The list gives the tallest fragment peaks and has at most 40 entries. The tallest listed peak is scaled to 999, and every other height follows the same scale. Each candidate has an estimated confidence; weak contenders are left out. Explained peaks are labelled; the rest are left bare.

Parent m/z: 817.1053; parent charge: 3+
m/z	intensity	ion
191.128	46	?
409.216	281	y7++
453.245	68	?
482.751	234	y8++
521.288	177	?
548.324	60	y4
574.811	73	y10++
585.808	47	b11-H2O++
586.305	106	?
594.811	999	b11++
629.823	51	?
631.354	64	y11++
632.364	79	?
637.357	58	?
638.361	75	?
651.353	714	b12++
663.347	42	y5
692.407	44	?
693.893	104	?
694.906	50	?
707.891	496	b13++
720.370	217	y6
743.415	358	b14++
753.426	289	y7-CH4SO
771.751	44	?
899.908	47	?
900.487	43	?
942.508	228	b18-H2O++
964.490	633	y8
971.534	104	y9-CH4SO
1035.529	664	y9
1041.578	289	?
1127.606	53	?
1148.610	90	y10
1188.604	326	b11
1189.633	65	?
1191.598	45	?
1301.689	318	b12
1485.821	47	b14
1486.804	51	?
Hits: {"[Formyl]-LASPIHPDVVMLIAFPGDILM[Oxidation]R": "15%", "LAS[Formyl]PIHPDVVMLIAFPGDILM[Oxidation]R": "10%"}
Positional isomers that this scan does not fully resolve.
Precursor neutral mass: 2448.294 Da

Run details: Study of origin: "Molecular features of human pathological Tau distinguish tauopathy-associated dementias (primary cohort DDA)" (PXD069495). This sample is of Homo sapiens origin. Recorded for this sample: material: cerebral cortex; clinical group: chronic traumatic encephalopathy; extract: sarkosyl-insoluble fraction. Protease: trypsin. The experiment used timsTOF Pro as its mass spectrometer.